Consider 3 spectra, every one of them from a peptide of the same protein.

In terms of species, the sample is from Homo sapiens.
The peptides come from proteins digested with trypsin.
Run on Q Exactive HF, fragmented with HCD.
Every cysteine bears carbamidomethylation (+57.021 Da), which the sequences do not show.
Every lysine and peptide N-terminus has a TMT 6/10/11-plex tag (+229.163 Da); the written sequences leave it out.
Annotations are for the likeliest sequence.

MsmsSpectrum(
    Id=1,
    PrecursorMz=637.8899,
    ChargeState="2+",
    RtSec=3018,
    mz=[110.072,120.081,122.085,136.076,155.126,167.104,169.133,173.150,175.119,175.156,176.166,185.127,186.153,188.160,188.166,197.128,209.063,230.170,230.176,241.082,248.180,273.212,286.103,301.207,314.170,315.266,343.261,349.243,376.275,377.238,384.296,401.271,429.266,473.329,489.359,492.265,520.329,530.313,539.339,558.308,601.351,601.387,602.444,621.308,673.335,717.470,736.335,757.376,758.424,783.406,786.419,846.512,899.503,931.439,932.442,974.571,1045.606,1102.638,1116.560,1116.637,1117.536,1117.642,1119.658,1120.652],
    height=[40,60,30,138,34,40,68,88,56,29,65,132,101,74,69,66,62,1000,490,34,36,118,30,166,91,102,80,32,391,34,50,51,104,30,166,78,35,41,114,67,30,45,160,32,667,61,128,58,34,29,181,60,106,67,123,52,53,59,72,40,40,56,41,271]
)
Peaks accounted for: 230.170 intact tag | 273.212 a1 | 301.207 b1 | 376.275 y1 | 401.271 a2 | 429.266 b2 | 489.359 y2 | 530.313 a3 | 558.308 b3 | 602.444 y3 | 673.335 b4 | 717.470 y4 | 758.424 a5 | 786.419 b5 | 846.512 y5 | 899.503 b6 | 974.571 y6
First choice: AQEDILK
P(correct): 99%

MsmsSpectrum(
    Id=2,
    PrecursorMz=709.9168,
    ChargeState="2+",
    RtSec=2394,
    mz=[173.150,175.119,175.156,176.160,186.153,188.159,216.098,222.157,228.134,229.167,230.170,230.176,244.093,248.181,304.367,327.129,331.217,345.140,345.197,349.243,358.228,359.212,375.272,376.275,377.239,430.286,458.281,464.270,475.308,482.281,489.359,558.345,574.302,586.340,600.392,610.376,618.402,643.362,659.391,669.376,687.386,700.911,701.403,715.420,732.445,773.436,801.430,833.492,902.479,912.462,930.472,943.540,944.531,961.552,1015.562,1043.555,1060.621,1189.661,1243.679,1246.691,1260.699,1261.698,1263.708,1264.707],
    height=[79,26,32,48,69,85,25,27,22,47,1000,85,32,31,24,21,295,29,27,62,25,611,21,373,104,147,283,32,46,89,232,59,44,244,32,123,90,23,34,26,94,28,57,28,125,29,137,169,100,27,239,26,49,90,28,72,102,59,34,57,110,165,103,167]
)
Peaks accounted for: 216.098 int(TN) | 228.134 int(VQ) | 230.170 intact tag | 244.093 int(NE) | 327.129 int(TNE-H2O) | 331.217 a1 | 345.140 int(TNE) | 359.212 b1 | 376.275 y1 | 430.286 a2 | 458.281 b2 | 489.359 y2 | 558.345 a3 | 586.340 b3 | 600.392 y3-H2O | 618.402 y3 | 659.391 a4 | 669.376 b4-H2O | 687.386 b4 | 700.911 p-H2O²⁺ | 701.403 p-NH3²⁺ | 715.420 y4-NH3 | 732.445 y4 | 773.436 a5 | 801.430 b5 | 833.492 y5 | 902.479 a6 | 912.462 b6-H2O | 930.472 b6 | 943.540 y6-H2O | 944.531 y6-NH3 | 961.552 y6 | 1015.562 a7 | 1043.555 b7 | 1060.621 y7
First choice: EVQTNELK
P(correct): 99%

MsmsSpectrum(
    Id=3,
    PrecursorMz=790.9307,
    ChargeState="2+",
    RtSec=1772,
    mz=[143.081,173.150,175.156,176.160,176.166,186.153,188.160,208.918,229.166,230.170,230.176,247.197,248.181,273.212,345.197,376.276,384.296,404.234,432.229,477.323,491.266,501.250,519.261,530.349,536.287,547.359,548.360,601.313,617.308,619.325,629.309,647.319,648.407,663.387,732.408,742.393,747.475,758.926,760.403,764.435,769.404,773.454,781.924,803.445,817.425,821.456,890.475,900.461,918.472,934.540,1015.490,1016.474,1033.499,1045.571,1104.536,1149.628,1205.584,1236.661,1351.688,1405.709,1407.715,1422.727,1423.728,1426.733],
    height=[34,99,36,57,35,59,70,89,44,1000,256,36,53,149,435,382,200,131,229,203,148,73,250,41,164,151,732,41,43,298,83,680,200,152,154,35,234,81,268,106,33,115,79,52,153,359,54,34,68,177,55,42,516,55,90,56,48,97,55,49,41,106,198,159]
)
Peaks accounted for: 230.170 intact tag | 345.197 b1 | 376.276 y1 | 404.234 a2 | 432.229 b2 | 477.323 y2 | 491.266 a3 | 501.250 b3-H2O | 519.261 b3 | 530.349 y3-H2O | 548.360 y3 | 619.325 a4 | 629.309 b4-H2O | 647.319 b4 | 663.387 y4 | 732.408 a5 | 742.393 b5-H2O | 760.403 b5 | 764.435 y5 | 781.924 p-H2O²⁺ | 803.445 y6-H2O | 817.425 b6 | 821.456 y6 | 890.475 a7 | 900.461 b7-H2O | 918.472 b7 | 934.540 y7 | 1015.490 b8-H2O | 1016.474 b8-NH3 | 1033.499 b8 | 1045.571 y8-NH3 | 1104.536 b9 | 1149.628 y9 | 1205.584 b10 | 1236.661 y10
First choice: DSSQLGTDATK
P(correct): 99%

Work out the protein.
Band 4.1-like protein 2 (EPB41L2, O43491).

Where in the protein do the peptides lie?
DSSQLGTDATK (14-24), EVQTNELK (196-203), AQEDILK (637-643).

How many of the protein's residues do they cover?
Residues covered: 26; residues in the protein: 1005; coverage: 3%.